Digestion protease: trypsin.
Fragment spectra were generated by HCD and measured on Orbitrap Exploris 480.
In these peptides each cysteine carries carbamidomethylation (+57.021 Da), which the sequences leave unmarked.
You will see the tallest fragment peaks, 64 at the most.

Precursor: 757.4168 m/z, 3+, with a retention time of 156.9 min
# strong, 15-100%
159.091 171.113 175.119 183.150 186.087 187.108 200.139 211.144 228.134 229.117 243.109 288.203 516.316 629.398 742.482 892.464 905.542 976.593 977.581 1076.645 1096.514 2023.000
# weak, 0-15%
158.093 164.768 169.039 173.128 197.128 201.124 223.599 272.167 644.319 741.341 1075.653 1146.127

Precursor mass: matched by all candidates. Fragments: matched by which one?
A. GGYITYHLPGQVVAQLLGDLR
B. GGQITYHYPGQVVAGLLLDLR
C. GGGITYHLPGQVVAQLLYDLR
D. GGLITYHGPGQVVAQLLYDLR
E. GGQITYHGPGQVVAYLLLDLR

Which one? E, GGQITYHGPGQVVAYLLLDLR. Looking at matched b and y ions, we get 2 for A, 6 for B, 2 for C, 3 for D and 10 for E.

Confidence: 99%
Peak assignments: y1 = 175.119 | y2 = 288.203 | y4 = 516.316 | y5 = 629.398 | y6 = 742.482 | y7 = 905.542 | y8 = 976.593 | y9 = 1075.653 | b3 = 243.109 | b11 = 1096.514 | y1-NH3 = 158.093 | internal-VA = 171.113 | internal-GQ = 186.087 | internal-QV-CO = 200.139 | internal-LD-CO = 201.124 | internal-QV = 228.134 | internal-LD = 229.117